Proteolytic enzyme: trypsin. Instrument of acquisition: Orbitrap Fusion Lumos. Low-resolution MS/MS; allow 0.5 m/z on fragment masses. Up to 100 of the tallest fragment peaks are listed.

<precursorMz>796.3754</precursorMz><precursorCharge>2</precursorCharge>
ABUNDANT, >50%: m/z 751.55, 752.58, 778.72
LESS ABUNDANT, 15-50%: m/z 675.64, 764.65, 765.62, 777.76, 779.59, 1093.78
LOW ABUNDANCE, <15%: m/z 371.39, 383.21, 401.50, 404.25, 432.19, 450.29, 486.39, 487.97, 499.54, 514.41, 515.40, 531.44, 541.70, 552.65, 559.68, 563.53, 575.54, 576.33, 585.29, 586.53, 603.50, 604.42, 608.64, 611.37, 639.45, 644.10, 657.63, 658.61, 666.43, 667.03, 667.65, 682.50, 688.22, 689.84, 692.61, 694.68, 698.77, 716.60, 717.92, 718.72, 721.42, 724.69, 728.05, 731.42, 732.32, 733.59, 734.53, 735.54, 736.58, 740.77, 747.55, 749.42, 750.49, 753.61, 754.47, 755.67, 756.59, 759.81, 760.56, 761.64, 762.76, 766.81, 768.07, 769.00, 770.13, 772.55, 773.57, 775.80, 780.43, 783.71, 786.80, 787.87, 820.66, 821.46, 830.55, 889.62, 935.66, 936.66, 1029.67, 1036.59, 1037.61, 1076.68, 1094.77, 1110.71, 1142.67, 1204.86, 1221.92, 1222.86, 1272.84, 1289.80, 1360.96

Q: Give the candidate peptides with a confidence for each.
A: LEQQGTDQELM(+15.99)AGR, probability 99%

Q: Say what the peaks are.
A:
* 450.29 = y4
* 563.53 = y5
* 692.61 = y6
* 820.66 = y7
* 935.66 = y8
* 1036.59 = y9
* 1093.78 = y10
* 371.39 = b3
* 499.54 = b4
* 657.63 = b6
* 772.55 = b7
* 1029.67 = b9
* 1142.67 = b10
* 1289.80 = b11
* 1076.68 = y10-NH3
* 639.45 = b6-H2O
* 1272.84 = b11-NH3
* 675.64 = y12 2+ or y6-NH3
* 787.87 = p-H2O 2+
* 658.61 = b6 isotope
* 773.57 = b7 isotope
* 936.66 = y8 isotope
* 1037.61 = y9 isotope
* 1094.77 = y10 isotope

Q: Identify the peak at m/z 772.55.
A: The annotation at m/z 772.55 is b7, which stands for the first 7 residues (LEQQGTD), charge 1+.